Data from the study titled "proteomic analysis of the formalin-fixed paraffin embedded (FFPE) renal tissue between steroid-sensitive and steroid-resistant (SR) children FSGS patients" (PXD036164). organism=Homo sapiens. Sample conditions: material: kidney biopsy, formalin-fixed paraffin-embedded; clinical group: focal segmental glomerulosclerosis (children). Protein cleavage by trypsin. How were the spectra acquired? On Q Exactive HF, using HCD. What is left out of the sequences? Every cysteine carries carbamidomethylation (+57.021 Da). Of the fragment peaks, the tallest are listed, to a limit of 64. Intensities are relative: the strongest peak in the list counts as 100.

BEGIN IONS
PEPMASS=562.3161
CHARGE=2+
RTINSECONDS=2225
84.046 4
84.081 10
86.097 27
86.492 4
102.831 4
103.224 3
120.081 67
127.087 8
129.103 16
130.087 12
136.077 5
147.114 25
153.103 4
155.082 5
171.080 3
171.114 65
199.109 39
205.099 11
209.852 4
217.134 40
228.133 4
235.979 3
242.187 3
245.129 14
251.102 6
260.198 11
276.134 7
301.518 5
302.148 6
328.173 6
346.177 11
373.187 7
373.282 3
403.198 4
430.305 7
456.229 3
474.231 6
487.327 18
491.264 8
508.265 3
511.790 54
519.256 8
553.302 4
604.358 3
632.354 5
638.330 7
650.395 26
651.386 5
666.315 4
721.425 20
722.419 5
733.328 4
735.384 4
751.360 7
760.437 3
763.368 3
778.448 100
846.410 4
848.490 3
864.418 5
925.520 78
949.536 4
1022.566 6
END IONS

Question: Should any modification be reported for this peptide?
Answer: No reportable modification.

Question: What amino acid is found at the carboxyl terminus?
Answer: K, that is, lysine.

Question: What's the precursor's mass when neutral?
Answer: Neutral mass: 1122.618 Da; formula: (m/z − 1.00728) × 2.

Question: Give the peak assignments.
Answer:
147.114 → y1
260.198 → y2
373.282 → y3
430.305 → y4
487.327 → y5
650.395 → y6
721.425 → y7
778.448 → y8
925.520 → y9
1022.566 → y10
511.790 → y10²⁺
199.109 → b2
346.177 → b3
403.198 → b4
474.231 → b5
864.418 → b9
129.103 → y1-H2O
130.087 → y1-NH3
242.187 → y2-H2O
456.229 → b5-H2O
733.328 → b8-H2O
846.410 → b9-H2O
171.114 → a2
553.302 → parent-H2O²⁺
205.099 → FG internal
217.134 → PF-CO internal
228.133 → GGL internal
245.129 → PF internal
276.134 → FGA internal
302.148 → PFG internal
373.187 → PFGA internal
84.081 → K-NH3 immonium
86.097 → L/I immonium
120.081 → F immonium
136.077 → Y immonium

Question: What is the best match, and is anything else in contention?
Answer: TPFGAYGGLLK, probability 0.99

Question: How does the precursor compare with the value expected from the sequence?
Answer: By calculation the m/z is 562.3109, which means an error of +9.2 ppm.